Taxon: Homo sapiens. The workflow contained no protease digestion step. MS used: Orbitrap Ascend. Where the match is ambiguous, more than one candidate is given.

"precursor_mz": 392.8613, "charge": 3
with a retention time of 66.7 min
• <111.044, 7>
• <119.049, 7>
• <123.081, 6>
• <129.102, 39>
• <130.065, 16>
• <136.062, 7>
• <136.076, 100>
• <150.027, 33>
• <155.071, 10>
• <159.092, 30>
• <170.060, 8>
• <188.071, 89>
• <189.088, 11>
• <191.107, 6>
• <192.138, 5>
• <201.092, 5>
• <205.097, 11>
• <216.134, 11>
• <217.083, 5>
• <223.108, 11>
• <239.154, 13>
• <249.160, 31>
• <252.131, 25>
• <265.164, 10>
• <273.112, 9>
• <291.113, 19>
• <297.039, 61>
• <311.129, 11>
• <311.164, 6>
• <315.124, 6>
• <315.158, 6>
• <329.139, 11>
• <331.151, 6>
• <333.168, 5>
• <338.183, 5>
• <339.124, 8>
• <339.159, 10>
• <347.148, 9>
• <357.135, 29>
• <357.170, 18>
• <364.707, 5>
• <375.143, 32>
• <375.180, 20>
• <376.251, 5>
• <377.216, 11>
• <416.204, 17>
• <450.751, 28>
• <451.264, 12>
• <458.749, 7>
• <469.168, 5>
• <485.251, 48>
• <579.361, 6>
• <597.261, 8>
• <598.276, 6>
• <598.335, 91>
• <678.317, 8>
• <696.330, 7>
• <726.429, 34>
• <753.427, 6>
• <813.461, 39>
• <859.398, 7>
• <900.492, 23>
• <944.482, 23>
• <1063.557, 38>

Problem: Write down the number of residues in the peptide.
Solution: A total of 9 residues.

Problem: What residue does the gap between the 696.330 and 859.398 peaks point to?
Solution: A gap of 163.068 fits tyrosine (Y), residue mass 163.063.

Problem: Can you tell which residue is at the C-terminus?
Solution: Tryptophan, symbol W.

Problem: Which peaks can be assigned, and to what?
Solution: 136.076 [immonium Y], 159.092 [immonium W], 189.088 [a2+], 205.097 [y1+], 217.083 [b2+], 469.168 [b4+], 597.261 [b5+], 678.317 [b6-H2O+], 696.330 [b6+], 859.398 [b7+]

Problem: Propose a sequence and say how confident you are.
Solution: SEDHKVYIW
Conf.: 99%
Further peaks fit a co-eluting peptide: LYSSKLYRF/3 at m/z 392.89, with 485.251 [y3+], 598.335 [y4+], 726.429 [y5+], 813.461 [y6+], 900.492 [y7+], 1063.557 [y8+]